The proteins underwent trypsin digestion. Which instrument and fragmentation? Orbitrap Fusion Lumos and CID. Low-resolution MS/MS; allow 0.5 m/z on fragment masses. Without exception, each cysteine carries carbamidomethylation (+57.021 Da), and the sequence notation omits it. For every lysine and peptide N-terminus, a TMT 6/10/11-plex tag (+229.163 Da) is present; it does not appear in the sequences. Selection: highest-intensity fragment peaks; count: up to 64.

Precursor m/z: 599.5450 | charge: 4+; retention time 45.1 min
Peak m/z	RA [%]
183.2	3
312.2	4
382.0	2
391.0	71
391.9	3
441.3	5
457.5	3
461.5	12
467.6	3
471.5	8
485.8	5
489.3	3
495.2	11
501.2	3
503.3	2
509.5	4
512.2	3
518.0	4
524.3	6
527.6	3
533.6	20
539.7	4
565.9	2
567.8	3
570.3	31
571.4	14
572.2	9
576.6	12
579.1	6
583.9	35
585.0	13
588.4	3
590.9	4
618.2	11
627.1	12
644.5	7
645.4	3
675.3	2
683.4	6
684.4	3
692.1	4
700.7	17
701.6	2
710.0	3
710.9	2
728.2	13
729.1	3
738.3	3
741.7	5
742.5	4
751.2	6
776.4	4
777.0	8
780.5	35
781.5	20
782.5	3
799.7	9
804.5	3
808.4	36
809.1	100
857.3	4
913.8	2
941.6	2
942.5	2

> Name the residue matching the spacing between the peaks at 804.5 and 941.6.
The match is histidine (H): gap 137.1, residue mass 137.1.

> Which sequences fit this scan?
ATLECHPLTM[Oxidation]TDPIEEHR
Confidence: firm, 99%

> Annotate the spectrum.
y2 (312.2), y3 (441.3), y4 (570.3), y5 (683.4), y6 (780.5), y6^2+ (391.0), y12^2+ (728.2), b4 (644.5), b5 (804.5), b6 (941.6), b8^2+ (576.6), b9^2+ (627.1), b10^2+ (700.7), b12^2+ (808.4), b9-H2O^2+ (618.2), b12-H2O^2+ (799.7), y4 13C (571.4), b4 13C (645.4), y5 13C (684.4), y6 13C (781.5)

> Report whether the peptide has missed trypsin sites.
Zero missed sites.

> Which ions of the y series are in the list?
y2, y3, y4, y5, y6 and y12.

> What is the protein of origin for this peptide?
Kinesin-like protein KIF2C (KIF2C, Q99661), residues 241 to 258.

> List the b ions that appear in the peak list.
b4, b5, b6, b8, b9, b10 and b12.